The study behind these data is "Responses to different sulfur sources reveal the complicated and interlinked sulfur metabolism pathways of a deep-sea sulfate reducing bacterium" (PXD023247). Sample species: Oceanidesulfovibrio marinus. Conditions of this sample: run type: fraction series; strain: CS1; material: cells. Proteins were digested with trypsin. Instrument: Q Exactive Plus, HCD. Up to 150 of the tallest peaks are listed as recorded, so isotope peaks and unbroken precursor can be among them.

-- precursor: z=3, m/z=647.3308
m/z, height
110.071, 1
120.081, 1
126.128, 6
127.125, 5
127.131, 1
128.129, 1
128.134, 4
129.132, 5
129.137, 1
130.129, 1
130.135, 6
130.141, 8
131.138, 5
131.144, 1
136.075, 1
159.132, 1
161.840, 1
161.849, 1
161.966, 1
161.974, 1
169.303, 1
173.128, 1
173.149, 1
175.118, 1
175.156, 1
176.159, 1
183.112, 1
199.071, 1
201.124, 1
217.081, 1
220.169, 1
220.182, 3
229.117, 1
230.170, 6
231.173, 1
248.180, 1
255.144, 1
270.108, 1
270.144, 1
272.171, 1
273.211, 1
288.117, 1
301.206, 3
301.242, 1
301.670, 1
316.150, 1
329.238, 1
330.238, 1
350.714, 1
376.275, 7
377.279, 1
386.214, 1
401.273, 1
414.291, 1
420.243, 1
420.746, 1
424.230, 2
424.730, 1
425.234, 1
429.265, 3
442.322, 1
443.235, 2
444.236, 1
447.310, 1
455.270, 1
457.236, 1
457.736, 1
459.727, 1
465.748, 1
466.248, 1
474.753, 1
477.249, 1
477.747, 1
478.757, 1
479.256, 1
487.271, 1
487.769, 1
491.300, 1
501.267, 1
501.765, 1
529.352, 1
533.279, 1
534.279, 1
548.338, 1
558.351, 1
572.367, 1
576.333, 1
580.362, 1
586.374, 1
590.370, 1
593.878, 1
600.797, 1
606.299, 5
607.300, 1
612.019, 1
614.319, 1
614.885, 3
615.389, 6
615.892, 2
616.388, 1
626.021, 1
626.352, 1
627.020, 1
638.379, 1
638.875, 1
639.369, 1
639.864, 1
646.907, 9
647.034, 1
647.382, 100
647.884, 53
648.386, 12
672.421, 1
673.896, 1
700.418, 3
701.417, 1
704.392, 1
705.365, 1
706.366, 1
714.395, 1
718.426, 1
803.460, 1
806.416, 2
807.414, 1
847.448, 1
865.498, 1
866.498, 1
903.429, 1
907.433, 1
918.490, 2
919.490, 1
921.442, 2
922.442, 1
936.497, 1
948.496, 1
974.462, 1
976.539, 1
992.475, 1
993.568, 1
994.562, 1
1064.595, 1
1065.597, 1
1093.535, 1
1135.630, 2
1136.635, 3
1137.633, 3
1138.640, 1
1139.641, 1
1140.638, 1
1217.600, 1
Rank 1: [+229.1629]-VLSGNM[+15.9949]TADTVYGNPR - 0.99
Modified residues: a TMT 6/10/11-plex tag on the N-terminus and oxidation on M6; Formula: C79[13C]4H135N22[15N]O28S; Calculated mass: 1938.9672 Da; Taxon: Oceanidesulfovibrio marinus
Peak annotations:
y1 175.12
y2 272.17
y3 386.21
y4 443.24
y5 606.30
y6 705.37
y7 806.42
y8 921.44
y9 992.48
y10 1093.54
b1 329.24
b2 442.32
b3 529.35
b4 586.37
b5 700.42
b6 847.45
b7 948.50
y2-NH3 255.14
y8-H2O 903.43
y9-H2O 974.46
b10-H2O 1217.60
a1 301.24
a5 672.42
int. TAD-H2O 270.11
int. TAD 288.12
int. DTV 316.15
Y immonium 136.08
cleaved tag 230.17
reporter ion 126.13
reporter ion 127.13
reporter ion 127.13
reporter ion 128.13
reporter ion 128.13
reporter ion 129.13
reporter ion 129.14
reporter ion 130.13
reporter ion 130.14
reporter ion 130.14
reporter ion 131.14
reporter ion 131.14
cleaved tag iso1 231.17
b1 iso1 330.24
y4 iso1 444.24
y5 iso1 607.30
b5 iso1 701.42
y6 iso1 706.37
y7 iso1 807.41
y8 iso1 922.44
Probably co-isolated: [+229.1629]-AQFQVDK[+229.1629]/2 at m/z 647.38, with y1 376.28, b2 429.27, y2 491.30, b3 576.33, y3 590.37, b4 704.39, y4 718.43, b5 803.46, y5 865.50, b6 918.49